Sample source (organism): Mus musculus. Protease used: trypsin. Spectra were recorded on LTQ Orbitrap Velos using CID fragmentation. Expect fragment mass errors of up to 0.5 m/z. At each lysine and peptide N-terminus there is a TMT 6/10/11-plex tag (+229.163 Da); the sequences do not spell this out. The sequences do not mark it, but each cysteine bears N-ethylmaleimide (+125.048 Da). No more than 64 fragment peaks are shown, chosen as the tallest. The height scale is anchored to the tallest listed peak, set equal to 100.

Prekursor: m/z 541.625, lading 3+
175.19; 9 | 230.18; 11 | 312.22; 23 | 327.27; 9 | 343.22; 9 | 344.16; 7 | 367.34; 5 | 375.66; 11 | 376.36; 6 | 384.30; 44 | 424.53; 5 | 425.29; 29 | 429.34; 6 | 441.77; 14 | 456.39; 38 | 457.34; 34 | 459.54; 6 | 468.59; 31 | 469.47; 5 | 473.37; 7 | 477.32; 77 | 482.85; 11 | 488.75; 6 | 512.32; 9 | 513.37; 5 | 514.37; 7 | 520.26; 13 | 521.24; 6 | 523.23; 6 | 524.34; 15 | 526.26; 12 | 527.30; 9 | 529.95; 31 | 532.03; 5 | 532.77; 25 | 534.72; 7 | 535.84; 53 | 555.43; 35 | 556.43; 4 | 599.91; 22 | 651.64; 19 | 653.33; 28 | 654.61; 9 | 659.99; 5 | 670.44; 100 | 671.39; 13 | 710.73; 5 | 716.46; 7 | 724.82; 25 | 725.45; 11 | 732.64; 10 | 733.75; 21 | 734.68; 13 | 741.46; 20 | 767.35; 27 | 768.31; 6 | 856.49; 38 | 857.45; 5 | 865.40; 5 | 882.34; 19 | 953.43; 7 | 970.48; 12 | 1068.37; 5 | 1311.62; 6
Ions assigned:
* 175.19 = y1
* 312.22 = y2
* 425.29 = y3
* 653.33 = y4
* 327.27 = y4++
* 767.35 = y5
* 384.30 = y5++
* 882.34 = y6
* 441.77 = y6++
* 953.43 = y7
* 477.32 = y7++
* 1068.37 = y8
* 534.72 = y8++
* 343.22 = b1
* 456.39 = b2
* 555.43 = b3
* 670.44 = b4
* 741.46 = b5
* 856.49 = b6
* 970.48 = b7
* 599.91 = b8++
* 1311.62 = b9
* 724.82 = b10++
* 865.40 = y6-NH3
* 535.84 = parent-H2O+++
* 556.43 = b3 13C
* 671.39 = b4 13C
* 768.31 = y5 13C
* 857.45 = b6 13C
Proposed peptide: LLVDADNCLHR
Match confidence: high
Competing matches: none
PTMs: only the fixed ones
Calculated monoisotopic mass: 1621.8449 Da
Share of listed intensity explained: 64%
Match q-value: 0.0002
Source protein: Constitutive coactivator of PPAR-gamma-like protein 1 (FAM120A, Q6A0A9)
Neutral mass: 1621.853 Da